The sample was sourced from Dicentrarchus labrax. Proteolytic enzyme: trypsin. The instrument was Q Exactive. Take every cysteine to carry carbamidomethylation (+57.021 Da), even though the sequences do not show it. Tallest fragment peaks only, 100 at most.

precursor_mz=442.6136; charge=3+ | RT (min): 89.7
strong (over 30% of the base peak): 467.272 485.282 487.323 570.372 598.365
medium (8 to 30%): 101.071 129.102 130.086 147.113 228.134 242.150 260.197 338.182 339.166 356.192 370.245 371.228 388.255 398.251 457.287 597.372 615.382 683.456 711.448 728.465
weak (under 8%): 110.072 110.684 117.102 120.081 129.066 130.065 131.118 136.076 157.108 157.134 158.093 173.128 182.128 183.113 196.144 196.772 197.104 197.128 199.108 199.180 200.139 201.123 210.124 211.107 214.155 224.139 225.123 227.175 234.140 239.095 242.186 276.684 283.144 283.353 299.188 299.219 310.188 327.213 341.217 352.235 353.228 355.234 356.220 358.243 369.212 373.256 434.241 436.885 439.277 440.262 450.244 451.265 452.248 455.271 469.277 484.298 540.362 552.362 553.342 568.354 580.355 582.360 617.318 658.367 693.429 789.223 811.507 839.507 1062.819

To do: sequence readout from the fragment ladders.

Precursor neutral mass is 1324.819 Da (m/z 442.6136, charge state 3+).

Starting from water plus a proton (19.018), the y series reads from the C-terminus:
y1 147.113: +128.095 = K
y2 260.197: +113.084 = L/I
y3 388.255: +128.058 = Q
y4 487.323: +99.068 = V
y5 615.382: +128.059 = Q
y6 728.465: +113.083 = L/I
The gap from the last y ion to the whole peptide (MH+) is 597.36, which corresponds to an unassigned stretch

Reading the b ions from the N-terminus, with a proton (1.007) as the start:
b 327.213: +326.206 = an unassigned stretch
b 398.251: +71.038 = A
b 485.282: +87.031 = S
b 598.365: +113.083 = L/I
b 711.448: +113.083 = L/I
b 839.507: +128.059 = Q

Partial sequence: [gap 326.206]ASLLQVQLK. Leu and Ile weigh the same, so both are written L.

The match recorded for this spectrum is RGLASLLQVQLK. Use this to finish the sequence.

RGL accounts for the 326.206 gap (calc. 326.207).
Its calculated mass is 1324.819 Da, and the precursor gives 1324.819.

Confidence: 0.99
Assignments: 101.071 is imm(Q) | 129.102 is y1-H2O | 130.086 is y1-NH3 | 147.113 is y1 | 173.128 is SL-CO internal | 183.113 is SL-H2O internal | 197.104 is b2-NH3 | 199.180 is LL-CO internal | 200.139 is QV-CO internal | 201.123 is SL internal | 214.155 is LQ-CO internal | 227.175 is LL internal | 228.134 is QV internal | 234.140 is b5-H2O²⁺ | 242.150 is LQ internal | 242.186 is y2-H2O | 260.197 is y2 | 299.219 is a3 | 310.188 is b3-NH3 | 327.213 is b3 | 341.217 is LQV internal | 355.234 is LLQ internal | 356.192 is QVQ internal | 356.220 is y6-NH3²⁺ | 370.245 is y3-H2O | 371.228 is y3-NH3 | 388.255 is y3 | 398.251 is b4 | 457.287 is a5 | 467.272 is b5-H2O | 469.277 is LQVQ internal | 485.282 is b5 | 487.323 is y4 | 570.372 is a6 | 580.355 is b6-H2O | 598.365 is b6 | 615.382 is y5 | 683.456 is a7 | 711.448 is b7 | 728.465 is y6 | 839.507 is b8